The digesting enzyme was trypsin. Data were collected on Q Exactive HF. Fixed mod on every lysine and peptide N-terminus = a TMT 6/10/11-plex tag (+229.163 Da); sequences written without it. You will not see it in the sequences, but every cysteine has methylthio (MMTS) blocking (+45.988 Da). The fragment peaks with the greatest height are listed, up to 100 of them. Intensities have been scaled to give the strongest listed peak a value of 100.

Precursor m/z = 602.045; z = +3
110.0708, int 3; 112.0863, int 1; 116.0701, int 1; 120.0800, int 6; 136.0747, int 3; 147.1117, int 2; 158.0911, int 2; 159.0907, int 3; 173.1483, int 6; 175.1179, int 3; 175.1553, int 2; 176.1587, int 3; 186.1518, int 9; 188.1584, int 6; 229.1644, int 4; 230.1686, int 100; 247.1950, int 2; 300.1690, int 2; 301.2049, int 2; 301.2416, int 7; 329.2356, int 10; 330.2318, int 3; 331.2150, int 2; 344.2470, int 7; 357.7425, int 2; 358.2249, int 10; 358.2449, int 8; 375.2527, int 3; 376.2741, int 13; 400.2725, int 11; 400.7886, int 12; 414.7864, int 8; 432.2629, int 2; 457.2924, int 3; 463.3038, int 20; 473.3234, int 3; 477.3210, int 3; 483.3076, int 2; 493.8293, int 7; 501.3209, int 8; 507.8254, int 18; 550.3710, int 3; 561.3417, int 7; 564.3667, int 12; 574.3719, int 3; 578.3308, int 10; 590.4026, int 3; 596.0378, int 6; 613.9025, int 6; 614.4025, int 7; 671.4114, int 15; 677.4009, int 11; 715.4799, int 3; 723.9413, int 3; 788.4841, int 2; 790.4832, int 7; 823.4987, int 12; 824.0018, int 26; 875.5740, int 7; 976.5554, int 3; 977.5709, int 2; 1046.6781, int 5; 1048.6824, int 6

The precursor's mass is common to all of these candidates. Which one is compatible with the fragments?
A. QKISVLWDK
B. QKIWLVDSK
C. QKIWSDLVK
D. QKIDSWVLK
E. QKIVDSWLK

B, that is, QKIWLVDSK. Matching the b and y ions to the spectrum gives 6 for A, 14 for B, 8 for C, 6 for D and 6 for E.

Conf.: 0.99
Assignments: 376.2741 is y1, 463.3038 is y2, 578.3308 is y3, 677.4009 is y4, 790.4832 is y5, 976.5554 is y6, 358.2249 is b1, 715.4799 is b2, 358.2449 is b2^2, 414.7864 is b3^2, 507.8254 is b4^2, 564.3667 is b5^2, 613.9025 is b6^2, 671.4114 is b7^2, 330.2318 is a1, 596.0378 is p-H2O^3, 159.0907 is imm W, 230.1686 is tag ion, 614.4025 is b6^2 iso1